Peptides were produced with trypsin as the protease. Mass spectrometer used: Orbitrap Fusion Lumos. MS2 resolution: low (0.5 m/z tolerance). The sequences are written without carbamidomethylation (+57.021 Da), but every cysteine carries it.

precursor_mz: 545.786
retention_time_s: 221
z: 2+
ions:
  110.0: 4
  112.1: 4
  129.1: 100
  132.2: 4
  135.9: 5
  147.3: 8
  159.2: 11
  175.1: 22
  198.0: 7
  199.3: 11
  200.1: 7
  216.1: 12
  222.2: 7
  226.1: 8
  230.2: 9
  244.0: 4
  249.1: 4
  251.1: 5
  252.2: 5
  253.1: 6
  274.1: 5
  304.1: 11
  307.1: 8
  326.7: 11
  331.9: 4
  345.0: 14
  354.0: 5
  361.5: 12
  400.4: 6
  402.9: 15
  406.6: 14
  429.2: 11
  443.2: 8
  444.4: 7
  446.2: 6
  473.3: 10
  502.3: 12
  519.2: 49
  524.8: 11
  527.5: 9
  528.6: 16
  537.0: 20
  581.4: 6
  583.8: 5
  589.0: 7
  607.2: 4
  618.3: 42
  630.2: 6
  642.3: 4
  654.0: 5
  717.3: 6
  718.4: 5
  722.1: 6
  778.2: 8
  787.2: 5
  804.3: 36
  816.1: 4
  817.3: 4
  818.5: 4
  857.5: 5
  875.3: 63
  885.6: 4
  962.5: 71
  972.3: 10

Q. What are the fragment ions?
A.
m/z 175.1: y1
m/z 304.1: y2
m/z 519.2: y4
m/z 618.3: y5
m/z 804.3: y6
m/z 402.9: y6^2
m/z 875.3: y7
m/z 962.5: y8
m/z 216.1: b2
m/z 473.3: b4
m/z 502.3: y4-NH3
m/z 857.5: y7-H2O
m/z 429.2: y7-H2O^2
m/z 198.0: b2-H2O
m/z 642.3: b6-NH3
m/z 537.0: p-H2O^2
m/z 159.2: W immonium

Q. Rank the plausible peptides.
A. KSAWVSQER (confidence 0.99)